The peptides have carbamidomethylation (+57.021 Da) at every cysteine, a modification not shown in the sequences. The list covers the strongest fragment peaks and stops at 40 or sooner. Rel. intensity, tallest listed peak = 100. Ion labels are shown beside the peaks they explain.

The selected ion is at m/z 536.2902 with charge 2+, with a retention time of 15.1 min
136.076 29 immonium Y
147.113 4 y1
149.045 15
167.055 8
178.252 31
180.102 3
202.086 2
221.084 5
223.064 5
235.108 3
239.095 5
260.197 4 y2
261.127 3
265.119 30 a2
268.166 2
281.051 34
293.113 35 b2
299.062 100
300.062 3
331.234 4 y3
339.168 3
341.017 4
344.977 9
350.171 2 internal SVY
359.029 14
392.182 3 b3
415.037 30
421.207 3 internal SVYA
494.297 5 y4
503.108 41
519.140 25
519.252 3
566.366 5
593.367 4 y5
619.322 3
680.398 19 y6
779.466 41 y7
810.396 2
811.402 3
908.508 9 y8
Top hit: YEVSVYALK
Reliability: very high
PTMs: none; Chemical formula: C51H78N10O15; Matched intensity: 35%; Backbone bonds with an ion: 8 of 8; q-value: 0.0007; Protein match: Fibronectin (FN1, P02751); Location: 1879-1887; Observed mass: 1070.566 Da

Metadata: Organism of origin: Homo sapiens. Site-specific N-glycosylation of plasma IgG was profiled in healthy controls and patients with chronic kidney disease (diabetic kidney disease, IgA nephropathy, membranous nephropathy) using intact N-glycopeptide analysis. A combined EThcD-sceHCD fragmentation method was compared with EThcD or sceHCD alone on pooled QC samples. Digestion: trypsin. For these measurements the instrument was Orbitrap Fusion Lumos and fragmentation was done by HCD.